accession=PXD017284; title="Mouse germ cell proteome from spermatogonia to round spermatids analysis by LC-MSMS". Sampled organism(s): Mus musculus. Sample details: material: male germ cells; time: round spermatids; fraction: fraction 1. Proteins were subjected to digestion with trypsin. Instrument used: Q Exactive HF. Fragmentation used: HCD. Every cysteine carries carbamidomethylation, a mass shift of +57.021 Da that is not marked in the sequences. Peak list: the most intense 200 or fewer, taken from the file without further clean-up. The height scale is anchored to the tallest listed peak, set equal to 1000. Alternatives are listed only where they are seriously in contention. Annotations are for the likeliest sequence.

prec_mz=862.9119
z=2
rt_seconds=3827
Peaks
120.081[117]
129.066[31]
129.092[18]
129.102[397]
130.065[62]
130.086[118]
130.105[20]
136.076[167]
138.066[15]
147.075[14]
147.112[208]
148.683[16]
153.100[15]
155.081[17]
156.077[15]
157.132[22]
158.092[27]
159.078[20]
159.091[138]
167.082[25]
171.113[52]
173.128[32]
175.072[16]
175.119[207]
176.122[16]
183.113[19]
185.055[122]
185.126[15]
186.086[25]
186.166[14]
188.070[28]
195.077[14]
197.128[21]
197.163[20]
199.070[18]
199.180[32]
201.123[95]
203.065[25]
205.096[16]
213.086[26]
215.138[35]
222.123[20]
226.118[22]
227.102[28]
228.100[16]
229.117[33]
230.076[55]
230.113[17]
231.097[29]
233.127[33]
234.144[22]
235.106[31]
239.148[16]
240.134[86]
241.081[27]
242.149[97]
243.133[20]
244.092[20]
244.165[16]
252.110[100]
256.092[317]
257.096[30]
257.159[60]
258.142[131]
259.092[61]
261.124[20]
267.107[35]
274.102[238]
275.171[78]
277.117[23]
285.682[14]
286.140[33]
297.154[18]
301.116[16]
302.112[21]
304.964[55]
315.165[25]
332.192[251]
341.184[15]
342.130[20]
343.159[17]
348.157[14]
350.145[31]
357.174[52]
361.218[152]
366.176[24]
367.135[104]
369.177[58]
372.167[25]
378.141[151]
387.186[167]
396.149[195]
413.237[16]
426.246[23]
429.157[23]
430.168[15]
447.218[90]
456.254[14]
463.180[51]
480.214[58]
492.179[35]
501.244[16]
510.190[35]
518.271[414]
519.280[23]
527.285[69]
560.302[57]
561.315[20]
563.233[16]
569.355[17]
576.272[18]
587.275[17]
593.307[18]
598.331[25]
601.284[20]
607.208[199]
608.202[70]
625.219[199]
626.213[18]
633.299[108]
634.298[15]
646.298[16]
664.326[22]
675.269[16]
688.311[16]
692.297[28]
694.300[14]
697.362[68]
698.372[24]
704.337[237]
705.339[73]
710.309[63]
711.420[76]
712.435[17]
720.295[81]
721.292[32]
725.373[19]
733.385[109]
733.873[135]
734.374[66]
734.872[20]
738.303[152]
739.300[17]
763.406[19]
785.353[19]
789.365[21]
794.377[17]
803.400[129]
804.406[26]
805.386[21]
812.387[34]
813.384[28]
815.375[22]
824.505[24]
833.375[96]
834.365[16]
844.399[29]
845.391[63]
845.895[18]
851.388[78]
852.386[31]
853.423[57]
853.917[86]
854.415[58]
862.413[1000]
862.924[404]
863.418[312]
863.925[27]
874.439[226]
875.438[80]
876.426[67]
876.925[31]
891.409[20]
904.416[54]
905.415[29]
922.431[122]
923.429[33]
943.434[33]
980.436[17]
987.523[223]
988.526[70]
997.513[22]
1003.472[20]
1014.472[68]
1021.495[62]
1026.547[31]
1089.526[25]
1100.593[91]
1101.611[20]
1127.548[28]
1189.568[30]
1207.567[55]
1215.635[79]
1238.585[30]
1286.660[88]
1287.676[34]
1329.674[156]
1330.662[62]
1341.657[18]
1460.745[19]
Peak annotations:
mz,ion
129.102,y1-18
130.086,y1-17
130.105,y1-18+i
147.112,y1
157.132,int. LA-28
158.092,int. GQ-28
159.091,immonium W
171.113,int. AV
185.126,int. LA
186.086,int. GQ
201.123,int. DI-28
229.117,int. DI
230.076,int. ND
231.097,a2
241.081,b2-18
242.149,int. AVA
252.110,int. HN
257.159,y2-18
258.142,y2-17
259.092,b2
267.107,int. EH
275.171,y2
286.140,int. VAD
302.112,int. DW
315.165,y3-17
332.192,y3
343.159,int. NDI
357.174,int. AVAD
367.135,int. HND
372.167,int. WGQ
378.141,b3-18
396.149,b3
413.237,int. DILA
430.168,int. ADWG
492.179,b4-18
501.244,y4-17
510.190,b4
518.271,y4
519.280,y4+i
607.208,b5-18
625.219,b5
633.299,y5
634.298,y5+i
688.311,b12-18(2+)
704.337,y6
705.339,y6+i
710.309,a6
720.295,b6-18
721.292,b6-18+i
733.873,y13(2+)
734.374,y13(2+)+i
734.872,y13(2+)+2i
738.303,b6
739.300,b6+i
803.400,y7
804.406,y7+i
833.375,b7-18
834.365,b7-17
851.388,b7
852.386,b7+i
853.917,precursor-18(2+)
854.415,precursor-18(2+)+i
874.439,y8
875.438,y8+i
904.416,b8-18
905.415,b8-18+i
922.431,b8
923.429,b8+i
987.523,y9
988.526,y9+i
1003.472,b9-18
1021.495,b9
1207.567,b11
1215.635,y11
1329.674,y12
Interpretation: EEHNDILAVADWGQK
Probability: 99%
PTMs: none
Molecular formula: C75H113N21O26
Calculated mass: 1723.8166 Da
Mass error: -4.2 ppm
Share of listed intensity explained: 49%
Bond coverage: 13 of 14
Source protein: Intraflagellar transport protein 122 homolog (Ift122, Q6NWV3)
Protein positions: 189-203
Protein's organism: Mus musculus
Measured neutral mass: 1723.809 Da
Stretches of unproven order: none